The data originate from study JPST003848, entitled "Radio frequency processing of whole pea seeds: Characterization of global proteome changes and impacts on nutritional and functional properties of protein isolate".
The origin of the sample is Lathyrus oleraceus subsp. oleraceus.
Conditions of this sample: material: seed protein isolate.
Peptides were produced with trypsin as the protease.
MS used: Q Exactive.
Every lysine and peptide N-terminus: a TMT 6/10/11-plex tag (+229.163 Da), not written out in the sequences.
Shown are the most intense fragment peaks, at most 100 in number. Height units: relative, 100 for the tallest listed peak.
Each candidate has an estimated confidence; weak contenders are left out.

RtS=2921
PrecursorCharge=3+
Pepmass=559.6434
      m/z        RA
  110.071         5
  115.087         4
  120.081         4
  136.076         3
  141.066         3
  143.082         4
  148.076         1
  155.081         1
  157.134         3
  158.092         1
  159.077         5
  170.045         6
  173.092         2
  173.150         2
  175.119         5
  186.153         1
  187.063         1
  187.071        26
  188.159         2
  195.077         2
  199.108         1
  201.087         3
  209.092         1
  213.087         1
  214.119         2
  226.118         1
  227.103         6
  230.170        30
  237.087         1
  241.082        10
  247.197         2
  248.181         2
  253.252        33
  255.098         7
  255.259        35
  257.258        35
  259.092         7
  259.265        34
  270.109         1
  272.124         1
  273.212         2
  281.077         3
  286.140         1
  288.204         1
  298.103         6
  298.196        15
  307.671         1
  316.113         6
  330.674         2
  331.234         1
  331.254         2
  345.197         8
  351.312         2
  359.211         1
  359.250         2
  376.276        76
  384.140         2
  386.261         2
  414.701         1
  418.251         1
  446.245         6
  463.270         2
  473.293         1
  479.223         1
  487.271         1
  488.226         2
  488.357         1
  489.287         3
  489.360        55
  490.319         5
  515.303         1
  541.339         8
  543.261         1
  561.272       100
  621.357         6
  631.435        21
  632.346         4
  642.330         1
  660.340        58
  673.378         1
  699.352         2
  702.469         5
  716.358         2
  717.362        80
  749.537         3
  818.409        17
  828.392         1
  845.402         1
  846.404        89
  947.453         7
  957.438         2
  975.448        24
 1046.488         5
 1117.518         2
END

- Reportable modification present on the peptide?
  No reportable modification.

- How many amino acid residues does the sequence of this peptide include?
  A total of 12 residues.

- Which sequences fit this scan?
  DTDVGEEAAALK (confidence 99%)

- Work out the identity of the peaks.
  376.276 = y1, 489.360 = y2, 631.435 = y4, 702.469 = y5, 345.197 = b1, 446.245 = b2, 561.272 = b3, 660.340 = b4, 717.362 = b5, 846.404 = b6, 975.448 = b7, 1046.488 = b8, 1117.518 = b9, 359.250 = y1-NH3, 543.261 = b3-H2O, 642.330 = b4-H2O, 699.352 = b5-H2O, 828.392 = b6-H2O, 957.438 = b7-H2O, 418.251 = a2, 632.346 = a4, 818.409 = a6, 947.453 = a7, 115.087 = int(AA-CO), 143.082 = int(AA), 159.077 = int(GE-CO), 173.092 = int(EA-CO), 187.071 = int(GE), 201.087 = int(EA), 214.119 = int(AAA), 241.082 = int(EE-H2O), 259.092 = int(EE), 272.124 = int(DVG), 286.140 = int(VGE), 298.103 = int(GEE-H2O), 316.113 = int(GEE), 230.170 = intact tag

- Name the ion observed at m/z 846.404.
  The peak at m/z 846.404 comes from b6, that is, the first 6 residues (DTDVGE), charge 1+.